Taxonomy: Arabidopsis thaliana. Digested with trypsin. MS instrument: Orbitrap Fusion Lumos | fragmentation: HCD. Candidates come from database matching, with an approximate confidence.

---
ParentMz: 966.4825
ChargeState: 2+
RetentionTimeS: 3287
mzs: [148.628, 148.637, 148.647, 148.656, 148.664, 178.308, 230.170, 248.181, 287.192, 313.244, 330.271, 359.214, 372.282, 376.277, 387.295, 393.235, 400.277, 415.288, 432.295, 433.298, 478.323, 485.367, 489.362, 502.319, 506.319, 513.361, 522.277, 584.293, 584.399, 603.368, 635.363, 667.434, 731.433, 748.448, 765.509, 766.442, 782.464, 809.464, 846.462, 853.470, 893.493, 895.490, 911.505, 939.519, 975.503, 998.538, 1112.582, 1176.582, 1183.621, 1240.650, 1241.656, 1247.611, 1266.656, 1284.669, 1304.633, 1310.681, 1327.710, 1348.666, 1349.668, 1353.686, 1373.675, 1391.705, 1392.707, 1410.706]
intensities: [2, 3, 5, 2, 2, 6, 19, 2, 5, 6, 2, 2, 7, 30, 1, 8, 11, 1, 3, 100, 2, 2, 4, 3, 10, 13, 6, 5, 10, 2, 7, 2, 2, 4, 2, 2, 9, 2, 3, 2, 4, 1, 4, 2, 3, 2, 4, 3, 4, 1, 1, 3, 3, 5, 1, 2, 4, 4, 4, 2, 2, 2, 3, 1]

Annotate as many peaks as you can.
376.28 -> y1 +K(tmt), 433.30 -> y2 +G, 584.29 -> y3 +C(triox), 287.19 -> b1 +(tmt)-G, 400.28 -> b2 +I, 513.36 -> b3 +L, 584.40 -> b4 +A, 731.43 -> b5 +M(ox), 846.46 -> b6 +D, 975.50 -> b7 +E, 1176.58 -> b9 +SN, 1247.61 -> b10 +A, 1348.67 -> b11 +T, 415.29 -> y2-18, 667.43 -> b5-64, 782.46 -> b6-64, 911.51 -> b7-64, 998.54 -> b8-64, 1112.58 -> b9-64, 1183.62 -> b10-64, 1284.67 -> b11-64, 372.28 -> a2, 485.37 -> a3, 230.17 -> cleaved tag, 1349.67 -> b11 M+1

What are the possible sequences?
(tmt)-GILAM(ox)DESNATC(triox)GK(tmt) - 0.90

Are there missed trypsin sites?
None were missed.

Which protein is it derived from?
Fructose-bisphosphate aldolase 2, chloroplastic (FBA2, Q944G9), residues 68 to 81 (shared; other genes: 1).